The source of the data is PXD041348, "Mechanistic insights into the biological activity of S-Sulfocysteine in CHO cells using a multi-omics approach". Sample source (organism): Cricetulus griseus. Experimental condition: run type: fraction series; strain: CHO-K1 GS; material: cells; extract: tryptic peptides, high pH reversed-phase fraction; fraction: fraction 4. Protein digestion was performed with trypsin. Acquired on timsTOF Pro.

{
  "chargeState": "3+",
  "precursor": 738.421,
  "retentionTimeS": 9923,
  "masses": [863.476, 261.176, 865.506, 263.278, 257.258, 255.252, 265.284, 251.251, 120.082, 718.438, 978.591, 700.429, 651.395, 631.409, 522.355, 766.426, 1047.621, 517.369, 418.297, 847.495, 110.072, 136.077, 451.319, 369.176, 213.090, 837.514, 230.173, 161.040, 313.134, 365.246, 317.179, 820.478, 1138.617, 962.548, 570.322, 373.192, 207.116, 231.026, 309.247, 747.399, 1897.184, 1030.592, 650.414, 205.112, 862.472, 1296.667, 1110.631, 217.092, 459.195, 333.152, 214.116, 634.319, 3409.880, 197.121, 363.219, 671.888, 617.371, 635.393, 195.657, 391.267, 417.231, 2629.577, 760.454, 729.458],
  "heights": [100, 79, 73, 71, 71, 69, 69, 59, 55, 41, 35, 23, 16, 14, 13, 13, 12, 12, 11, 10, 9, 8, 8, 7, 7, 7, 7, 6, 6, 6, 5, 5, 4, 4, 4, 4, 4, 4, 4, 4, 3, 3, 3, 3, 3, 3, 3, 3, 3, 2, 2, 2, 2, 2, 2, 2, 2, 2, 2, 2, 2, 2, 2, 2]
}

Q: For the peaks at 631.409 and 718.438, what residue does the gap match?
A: The step is 87.029; serine (S) has residue mass 87.032 and matches it.

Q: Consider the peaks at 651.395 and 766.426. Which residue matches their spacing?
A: The distance between the peaks is 115.031, which fits the residue mass of aspartate (D), 115.027.

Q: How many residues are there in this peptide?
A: 14 residues in total.

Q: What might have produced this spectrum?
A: (+304.21)-IVNSFLC(+57.02)LVPDEAK(+304.21) - almost certain, 99%

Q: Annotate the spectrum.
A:
863.476  y5+
865.506  b5+
120.082  imm F
718.438  b4+
978.591  b6+
700.429  b4-H2O+
651.395  y3+
631.409  b3+
522.355  y2+
766.426  y4+
517.369  b2+
418.297  b1+
847.495  b5-H2O+
451.319  y1+
837.514  a5+
1138.617  b7+
962.548  y6+
373.192  int C(+57.02)LV
1110.631  a7+
214.116  int VN